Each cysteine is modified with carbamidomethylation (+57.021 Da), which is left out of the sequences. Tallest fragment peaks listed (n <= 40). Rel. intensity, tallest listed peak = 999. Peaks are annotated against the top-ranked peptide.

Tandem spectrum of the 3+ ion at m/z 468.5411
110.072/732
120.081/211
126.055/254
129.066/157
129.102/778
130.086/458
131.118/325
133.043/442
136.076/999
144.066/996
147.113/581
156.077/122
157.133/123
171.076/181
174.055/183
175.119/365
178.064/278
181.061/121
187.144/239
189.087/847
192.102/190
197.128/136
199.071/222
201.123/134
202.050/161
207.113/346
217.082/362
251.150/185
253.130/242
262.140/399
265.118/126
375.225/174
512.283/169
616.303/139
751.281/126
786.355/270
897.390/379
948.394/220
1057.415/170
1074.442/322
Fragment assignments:
147.11  y1+ +K
262.14  y2+ +D
375.23  y3+ +L
512.28  y4+ +H
786.36  y6+ +NC
1074.44  y8+ +CQ
217.08  b2+ +DT
129.10  y1-H2O+
130.09  y1-NH3+
897.39  y7-NH3+
1057.42  y8-NH3+
199.07  b2-H2O+
189.09  a2+
110.07  H immonium
133.04  C(cam) immonium
Proposed sequence: DTLCQNCHLDK
Probability: 0.99
Calculated monoisotopic mass: 1402.5969 Da
Mass error: +3.2 ppm
Intensity explained: 49%
Cleavages seen: 7 of 10
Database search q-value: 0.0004
Precursor neutral mass: 1402.601 Da
Residues whose order the peaks leave open: D1-T2, C4-Q5, N6-C7

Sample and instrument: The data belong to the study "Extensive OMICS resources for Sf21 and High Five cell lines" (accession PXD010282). Species in the dataset: Spodoptera frugiperda and Trichoplusia ni. The sample: strain: Sf21; material: cells; extract: tryptic peptides, high pH reversed-phase prefractionated; method: MaxQuant Andromeda peak list, HCD FTMS. Protease used: trypsin. Peaks come from MaxQuant's processed lists, in which most multiply charged fragments are given as 1+.